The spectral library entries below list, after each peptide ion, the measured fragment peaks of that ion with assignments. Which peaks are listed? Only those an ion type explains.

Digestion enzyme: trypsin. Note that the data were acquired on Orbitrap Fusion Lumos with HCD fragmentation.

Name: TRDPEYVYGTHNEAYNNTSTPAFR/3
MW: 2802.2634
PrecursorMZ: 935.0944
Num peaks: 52
110.071 12 Imm-H
136.076 7 Imm-Y
175.119 14 y1
241.130 5 b2-NH3
258.157 6 b2
322.188 4 y2
373.184 42 b3
473.252 5 y4-NH3
490.279 34 y4
591.327 8 y5
599.280 9 b5
651.302 6 b11-H2O++
660.306 15 b11++
678.358 19 y6
717.328 28 b12++
762.343 9 b6
773.337 4 b13-NH3++
779.406 19 y7
781.849 48 b13++
808.858 4 b14-NH3++
811.373 18 y14++
817.368 49 b14++
861.412 24 b7
861.896 5 y15++
890.406 11 y16++
893.449 22 y8
898.899 21 b15++
929.094 28 precursor-H2O+++
929.424 100 precursor-NH3+++
955.921 15 b16++
971.940 13 y17++
996.484 6 a8
1007.492 36 y9
1012.943 12 b17++
1021.473 4 y18++
1024.475 15 b8
1054.959 3 b18-NH3++
1063.466 7 b18++
1081.497 8 b9
1103.007 4 y19++
1106.984 4 b19++
1148.508 7 b20-H2O++
1157.507 7 b20++
1158.007 11 b20++ iso1
1164.535 4 b10-H2O
1170.557 34 y10
1182.544 19 b10
1216.053 16 y21++
1241.593 25 y11
1319.604 5 b11
1370.637 11 y12
1484.680 13 y13
Match confidence: firm

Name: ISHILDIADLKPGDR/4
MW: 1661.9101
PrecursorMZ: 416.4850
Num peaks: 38
110.072 9 Imm-H
157.134 9 int IA-CO
175.119 18 y1
185.129 4 int IA
187.072 3 int AD
197.104 3 int SH-CO
201.124 18 b2
222.614 6 y4++
225.099 20 int SH
229.119 5 int LD
242.187 9 int LK
251.151 3 int HI
286.662 6 y5++
300.156 4 int DIA
320.173 7 b3-H2O
338.183 28 b3
342.203 4 int ILD
343.204 8 y6++
347.168 4 y3
400.718 9 y7++
423.273 4 a4
427.195 5 y4-NH3
436.237 18 y8++
444.221 100 y4
451.268 13 b4
479.263 6 int HILD
492.779 4 y9++
517.282 3 y14+++
517.619 4 y14+++ iso1
550.292 5 y10++
564.352 3 b5
572.317 11 y5
606.834 4 y11++
663.376 4 y12++
679.378 24 b6
685.400 6 y6
800.427 6 y7
871.464 6 y8
Match confidence: firm

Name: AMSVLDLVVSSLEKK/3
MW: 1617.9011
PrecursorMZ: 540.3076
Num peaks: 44
104.053 6 Imm-M
129.103 9 y1-H2O
130.087 3 y1-NH3
147.113 7 y1
159.113 48 int SV-CO
175.091 100 a2
185.165 7 int VL-CO
187.108 28 int SV
201.124 6 int SL
203.085 22 b2
213.161 4 int VL
229.119 9 int LD
272.107 7 b3-H2O
275.209 16 y2
290.118 7 b3
300.193 7 int SVL
328.188 10 int VLD
342.204 11 int LDL
371.176 5 b4-H2O
395.739 5 y7++
404.252 5 y3
415.220 21 int SVLD
441.273 6 int VLDL
445.273 4 y8++
500.309 4 y4-NH3
501.815 7 y9++
517.336 3 y4
559.329 11 y10++
604.368 12 y5
615.871 42 y11++
665.405 13 y12++
673.391 3 y6-H2O
691.401 47 y6
699.916 5 y13-H2O++
708.921 71 y13++
712.372 7 b7-H2O
772.458 3 y7-H2O
774.442 6 y14++
790.469 68 y7
811.441 4 b8-H2O
889.537 41 y8
1002.621 18 y9
1117.649 26 y10
1230.733 15 y11
Match confidence: firm

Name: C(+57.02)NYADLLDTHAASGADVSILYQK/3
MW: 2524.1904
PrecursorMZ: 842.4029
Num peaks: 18
129.103 29 y1-H2O
133.043 24 a1
136.076 94 Imm-Y
147.113 19 y1
258.055 24 b2-NH3
258.146 23 y2-NH3
275.082 100 b2
438.146 49 b3
438.236 23 y3
780.901 21 y15++
838.420 25 y16++
894.952 43 y17++
951.502 24 y18++
1009.018 50 y19++
1044.536 60 y20++
1126.066 51 y21++
1180.620 27 y11
1251.659 27 y12
Match confidence: firm

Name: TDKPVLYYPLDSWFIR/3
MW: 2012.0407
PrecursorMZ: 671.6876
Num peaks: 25
120.081 11 Imm-F
136.076 100 Imm-Y
159.092 5 Imm-W
169.134 4 int PV-CO
175.120 10 y1
183.150 22 int PL-CO
197.129 5 int PV
211.145 9 int PL
310.214 6 int PVL
326.172 10 int PLD
435.273 8 y3
473.278 7 int PVLY
517.279 47 y8++
598.811 9 y9++
621.350 6 y4
654.384 18 b6
708.385 24 y5
799.438 4 b7-H2O
817.447 49 b7
823.412 47 y6
826.432 4 y13-NH3++
936.496 23 y7
980.511 27 b8
1033.549 81 y8
1196.613 6 y9
Match confidence: firm